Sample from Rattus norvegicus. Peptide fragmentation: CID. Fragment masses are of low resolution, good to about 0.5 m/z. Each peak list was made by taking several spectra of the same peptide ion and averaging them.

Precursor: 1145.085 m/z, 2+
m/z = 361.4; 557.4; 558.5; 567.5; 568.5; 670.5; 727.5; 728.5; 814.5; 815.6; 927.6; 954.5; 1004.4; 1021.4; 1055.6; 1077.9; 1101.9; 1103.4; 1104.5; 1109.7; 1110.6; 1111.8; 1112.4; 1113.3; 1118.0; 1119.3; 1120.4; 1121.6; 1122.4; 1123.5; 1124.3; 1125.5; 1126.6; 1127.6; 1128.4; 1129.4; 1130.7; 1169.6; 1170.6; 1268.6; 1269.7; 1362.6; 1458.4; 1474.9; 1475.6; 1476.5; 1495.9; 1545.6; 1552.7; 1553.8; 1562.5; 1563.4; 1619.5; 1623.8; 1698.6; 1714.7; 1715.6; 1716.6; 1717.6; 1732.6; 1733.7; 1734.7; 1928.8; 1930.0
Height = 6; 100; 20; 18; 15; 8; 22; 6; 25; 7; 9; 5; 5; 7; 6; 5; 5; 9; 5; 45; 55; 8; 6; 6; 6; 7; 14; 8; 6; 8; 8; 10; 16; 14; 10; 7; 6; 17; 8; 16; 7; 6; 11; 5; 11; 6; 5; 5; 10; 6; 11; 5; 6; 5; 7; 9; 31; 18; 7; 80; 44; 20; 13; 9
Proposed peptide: FMQQMAGNIVNQLSGLPVWR
How sure: almost certain, 99%
Modifications: none
Formula: C102H161N29O27S2
Calculated mass: 2288.1558 Da
Matched intensity: 65%
Explained peaks: {"y4": 557.4, "y5": 670.5, "y6": 727.5, "y7": 814.5, "y8": 927.6, "y9": 1055.6, "y10": 1169.6, "y11": 1268.6, "y13": 1495.9, "y14": 1552.7, "y15": 1623.8, "b9": 1021.4, "b10": 1120.4, "b12": 1362.6, "b13": 1475.6, "b14": 1562.5, "b15": 1619.5, "b16": 1732.6, "b18": 1928.8, "b9-NH3": 1004.4, "b10-NH3": 1103.4, "b13-NH3": 1458.4, "b14-NH3": 1545.6, "b16-H2O": 1714.7, "b16-NH3": 1715.6, "y4 13C": 558.5, "y6 13C": 728.5, "y7 13C": 815.6, "b10-NH3 13C": 1104.5, "b10 13C": 1121.6, "y10 13C": 1170.6, "y11 13C": 1269.7, "b13 13C": 1476.5, "y14 13C": 1553.8, "b14 13C": 1563.4, "b16-NH3 13C": 1716.6, "b16 13C": 1733.7, "b18 13C": 1930.0}